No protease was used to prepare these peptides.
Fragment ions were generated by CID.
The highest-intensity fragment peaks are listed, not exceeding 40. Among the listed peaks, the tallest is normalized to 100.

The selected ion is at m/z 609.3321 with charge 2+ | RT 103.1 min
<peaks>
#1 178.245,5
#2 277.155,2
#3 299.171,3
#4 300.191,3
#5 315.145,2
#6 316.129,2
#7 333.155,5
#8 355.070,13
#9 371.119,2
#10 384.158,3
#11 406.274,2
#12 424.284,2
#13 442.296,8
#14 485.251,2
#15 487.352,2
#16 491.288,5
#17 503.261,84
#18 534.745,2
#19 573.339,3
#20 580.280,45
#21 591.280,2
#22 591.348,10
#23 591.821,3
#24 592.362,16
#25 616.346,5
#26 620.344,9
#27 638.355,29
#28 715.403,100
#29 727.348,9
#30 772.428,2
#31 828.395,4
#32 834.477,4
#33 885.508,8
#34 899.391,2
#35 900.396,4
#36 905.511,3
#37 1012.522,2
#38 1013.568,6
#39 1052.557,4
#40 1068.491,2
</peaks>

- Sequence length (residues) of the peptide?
  Residues: 10.

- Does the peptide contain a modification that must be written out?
  Nope.

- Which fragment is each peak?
  333.155,y2
503.261,y4
616.346,y5
277.155,b2
715.403,b6
772.428,b7
885.508,b8
1013.568,b9
315.145,y2-H2O
316.129,y2-NH3
485.251,y4-H2O
299.171,internal-GLQ

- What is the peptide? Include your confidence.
    IYPDLLGLQW: very high

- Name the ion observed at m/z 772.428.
  m/z 772.428 is b7: the first 7 residues (IYPDLLG), charge 1+.